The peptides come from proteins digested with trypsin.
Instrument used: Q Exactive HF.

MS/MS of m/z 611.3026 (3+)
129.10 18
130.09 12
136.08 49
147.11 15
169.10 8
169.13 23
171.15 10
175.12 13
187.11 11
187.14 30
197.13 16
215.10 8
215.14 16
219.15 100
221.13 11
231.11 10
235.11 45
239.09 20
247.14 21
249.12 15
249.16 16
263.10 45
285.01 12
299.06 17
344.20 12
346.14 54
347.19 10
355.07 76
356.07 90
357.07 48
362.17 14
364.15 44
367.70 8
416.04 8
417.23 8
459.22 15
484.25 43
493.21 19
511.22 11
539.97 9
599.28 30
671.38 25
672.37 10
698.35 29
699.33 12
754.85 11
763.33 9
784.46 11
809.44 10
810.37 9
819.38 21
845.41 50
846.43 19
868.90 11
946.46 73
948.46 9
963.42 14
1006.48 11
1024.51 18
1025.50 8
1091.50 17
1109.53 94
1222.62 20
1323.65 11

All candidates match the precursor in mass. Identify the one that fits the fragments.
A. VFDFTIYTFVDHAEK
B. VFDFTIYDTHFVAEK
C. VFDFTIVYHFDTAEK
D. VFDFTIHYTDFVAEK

A: VFDFTIYTFVDHAEK. A count of matched b and y ions gives 12 for A, 8 for B, 7 for C and 7 for D.

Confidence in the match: 0.99
Peaks accounted for: 147.11: y1; 347.19: y3; 484.25: y4; 599.28: y5; 698.35: y6; 845.41: y7; 946.46: y8; 1109.53: y9; 1222.62: y10; 1323.65: y11; 247.14: b2; 362.17: b3; 129.10: y1-H2O; 130.09: y1-NH3; 1091.50: y9-H2O; 219.15: a2; 346.14: internal DFT-H2O; 364.15: internal DFT; 136.08: Y immonium